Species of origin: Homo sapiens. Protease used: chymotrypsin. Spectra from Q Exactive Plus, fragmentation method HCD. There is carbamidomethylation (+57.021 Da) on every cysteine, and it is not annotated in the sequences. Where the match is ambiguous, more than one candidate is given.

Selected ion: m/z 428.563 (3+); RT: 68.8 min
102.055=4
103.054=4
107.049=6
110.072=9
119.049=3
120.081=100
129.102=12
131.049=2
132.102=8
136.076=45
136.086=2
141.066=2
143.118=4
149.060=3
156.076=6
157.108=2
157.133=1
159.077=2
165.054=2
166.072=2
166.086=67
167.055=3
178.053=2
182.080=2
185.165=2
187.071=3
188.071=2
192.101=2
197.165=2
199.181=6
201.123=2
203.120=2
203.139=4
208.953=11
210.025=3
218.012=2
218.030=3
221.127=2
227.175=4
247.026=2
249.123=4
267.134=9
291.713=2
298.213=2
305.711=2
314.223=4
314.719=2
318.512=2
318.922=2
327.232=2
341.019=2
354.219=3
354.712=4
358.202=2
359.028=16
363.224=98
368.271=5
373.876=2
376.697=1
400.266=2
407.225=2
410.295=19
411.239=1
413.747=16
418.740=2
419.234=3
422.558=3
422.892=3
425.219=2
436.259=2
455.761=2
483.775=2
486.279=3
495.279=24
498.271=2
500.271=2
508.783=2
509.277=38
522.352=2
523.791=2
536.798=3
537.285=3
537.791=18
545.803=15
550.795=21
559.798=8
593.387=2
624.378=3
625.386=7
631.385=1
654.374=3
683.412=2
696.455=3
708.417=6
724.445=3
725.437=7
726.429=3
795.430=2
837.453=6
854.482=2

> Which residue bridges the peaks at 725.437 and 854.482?
A difference of 129.045 is observed; it matches glutamate (E), residue mass 129.043.

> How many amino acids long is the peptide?
Its length is 10 residues.

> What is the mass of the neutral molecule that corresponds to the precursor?
1282.667 Da, the result of (m/z minus 1.00728) times 3.

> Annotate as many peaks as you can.
166.086 = y1 +F; 267.134 = y2 +T; 157.108 = b2 2+ +RR; 305.711 = b5 2+ +LLA; 725.437 = b6 +D; 363.224 = b6 2+; 854.482 = b7 +E; 509.277 = b8 2+ +Y; 559.798 = b9 2+ +T; 249.123 = y2-H2O; 522.352 = b4-NH3; 593.387 = b5-NH3; 708.417 = b6-NH3; 354.219 = b6-H2O 2+; 354.712 = b6-NH3 2+; 837.453 = b7-NH3; 418.740 = b7-H2O 2+; 419.234 = b7-NH3 2+; 500.271 = b8-H2O 2+; 550.795 = b9-H2O 2+; 422.558 = prec-H2O 3+; 159.077 = int(AD-CO); 187.071 = int(AD); 199.181 = int(LL-CO); 227.175 = int(LL); 298.213 = int(LLA); 102.055 = imm. E; 120.081 = imm. F; 136.076 = imm. Y; 422.892 = prec-H2O 3+ M+1

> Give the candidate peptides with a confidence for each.
1. RRLLADEYTF	99%

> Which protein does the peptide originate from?
Sarcosine dehydrogenase, mitochondrial (SARDH, Q9UL12), residues 539 to 548.

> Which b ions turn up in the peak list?
b2, b5, b6, b7, b8 and b9.

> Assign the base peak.
Assignment for m/z 120.081: imm. F, i.e. the immonium ion of phenylalanine.